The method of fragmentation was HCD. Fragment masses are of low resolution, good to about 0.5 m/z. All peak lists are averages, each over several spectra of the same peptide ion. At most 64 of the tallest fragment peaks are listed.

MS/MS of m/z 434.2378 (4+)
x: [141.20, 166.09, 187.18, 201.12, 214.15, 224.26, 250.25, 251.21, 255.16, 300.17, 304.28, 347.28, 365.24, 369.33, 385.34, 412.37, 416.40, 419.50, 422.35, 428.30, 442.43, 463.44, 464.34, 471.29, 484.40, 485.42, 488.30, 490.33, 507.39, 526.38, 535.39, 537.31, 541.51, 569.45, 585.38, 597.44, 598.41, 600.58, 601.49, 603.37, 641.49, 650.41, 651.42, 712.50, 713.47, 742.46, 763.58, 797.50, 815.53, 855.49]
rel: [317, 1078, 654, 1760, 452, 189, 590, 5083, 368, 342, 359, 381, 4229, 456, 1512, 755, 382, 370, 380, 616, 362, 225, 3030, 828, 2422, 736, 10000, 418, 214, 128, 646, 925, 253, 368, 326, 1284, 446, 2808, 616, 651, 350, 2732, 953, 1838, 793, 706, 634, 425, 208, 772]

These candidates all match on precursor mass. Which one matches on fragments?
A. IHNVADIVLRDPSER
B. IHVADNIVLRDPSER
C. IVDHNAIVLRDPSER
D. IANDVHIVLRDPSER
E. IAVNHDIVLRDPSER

Choice A (IHNVADIVLRDPSER). The number of matched b and y ions is 12 for A, 8 for B, 6 for C, 6 for D and 9 for E.

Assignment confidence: 0.99
Matched peaks: y2 304.28, y4 488.30, y5 603.37, y10++ 600.58, b2 251.21, b3 365.24, b4 464.34, b5 535.39, b6 650.41, b7 763.58, y4-NH3 471.29, y5-H2O 585.38, y7-NH3 855.49, b3-H2O 347.28, a5 507.39, b6 isotope 651.42